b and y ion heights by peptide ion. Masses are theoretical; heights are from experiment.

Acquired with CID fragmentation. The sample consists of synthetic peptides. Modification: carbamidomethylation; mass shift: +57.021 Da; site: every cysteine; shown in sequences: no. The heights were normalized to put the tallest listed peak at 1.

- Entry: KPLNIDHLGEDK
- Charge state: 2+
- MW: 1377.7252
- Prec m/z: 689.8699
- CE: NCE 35
#Ion m/z,intensity,Ion
226.155,0.04,b2+
262.140,0.08,y2+
339.239,0.02,b3+
391.182,0.02,y3+
409.730,0.01,b7++
448.204,0.13,y4+
453.282,0.01,b4+
463.733,0.01,y8++
466.272,0.02,b8++
494.782,0.02,b9++
520.754,0.03,y9++
559.304,0.09,b10++
561.288,0.08,y5+
566.366,0.05,b5+
577.296,0.09,y10++
616.817,0.29,b11++
625.822,0.37,y11++
681.393,1.00,b6+
698.347,0.23,y6+
813.374,0.12,y7+
818.452,0.07,b7+
926.458,0.06,y8+
931.536,0.09,b8+
988.557,0.03,b9+
1040.501,0.20,y9+
1117.600,0.11,b10+
1153.585,0.14,y10+
1232.627,0.08,b11+
1250.638,0.13,y11+

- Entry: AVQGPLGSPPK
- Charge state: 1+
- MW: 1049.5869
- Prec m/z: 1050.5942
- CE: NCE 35
#Ion m/z,intensity,Ion
341.218,1.00,y3+
356.193,0.02,b4+
428.250,0.24,y4+
453.246,0.05,b5+
485.272,0.22,y5+
566.330,0.09,b6+
598.356,0.02,y6+
623.351,0.10,b7+
695.409,0.51,y7+
710.383,0.95,b8+
752.430,0.98,y8+
807.436,0.07,b9+
880.489,0.30,y9+
904.489,0.07,b10+
979.557,0.03,y10+

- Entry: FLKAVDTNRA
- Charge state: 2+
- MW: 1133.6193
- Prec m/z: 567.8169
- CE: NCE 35
#Ion m/z,intensity,Ion
261.160,0.05,b2+
360.199,0.04,y3+
389.255,0.09,b3+
437.741,1.00,y8++
460.292,0.33,b4+
461.247,0.48,y4+
494.283,0.11,y9++
523.293,0.49,b9++
559.360,0.49,b5+
576.274,0.24,y5+
674.387,0.23,b6+
675.342,0.58,y6+
746.379,0.70,y7+
874.474,0.15,y8+
987.558,0.01,y9+

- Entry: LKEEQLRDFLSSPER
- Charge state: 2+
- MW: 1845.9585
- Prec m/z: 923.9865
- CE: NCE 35
#Ion m/z,intensity,Ion
304.162,0.01,y2+
371.229,0.01,b3+
401.214,0.07,y3+
488.246,0.08,y4+
500.271,0.03,b4+
575.278,0.11,y5+
610.325,0.02,y10++
628.330,0.04,b5+
674.354,0.28,y11++
680.367,0.02,b11++
688.362,0.11,y6+
723.883,0.03,b12++
738.876,0.54,y12++
741.414,0.03,b6+
772.409,0.02,b13++
803.397,0.12,y13++
835.431,1.00,y7+
836.931,0.26,b14++
867.444,0.06,y14++
897.515,0.18,b7+
950.458,0.26,y8+
1012.542,0.86,b8+
1106.559,0.02,y9+
1159.611,0.08,b9+
1272.695,0.14,b10+
1359.727,0.05,b11+
1446.759,0.13,b12+
1672.854,0.35,b14+

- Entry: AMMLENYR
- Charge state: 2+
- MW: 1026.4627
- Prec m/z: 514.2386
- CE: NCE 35
#Ion m/z,intensity,Ion
175.119,0.16,y1+
203.085,0.25,b2+
334.125,0.23,b3+
338.182,0.07,y2+
413.200,0.68,y6++
447.209,0.26,b4+
452.225,0.19,y3+
478.720,0.09,y7++
576.252,0.11,b5+
581.268,0.60,y4+
690.295,0.04,b6+
694.352,0.63,y5+
825.392,1.00,y6+
853.358,0.03,b7+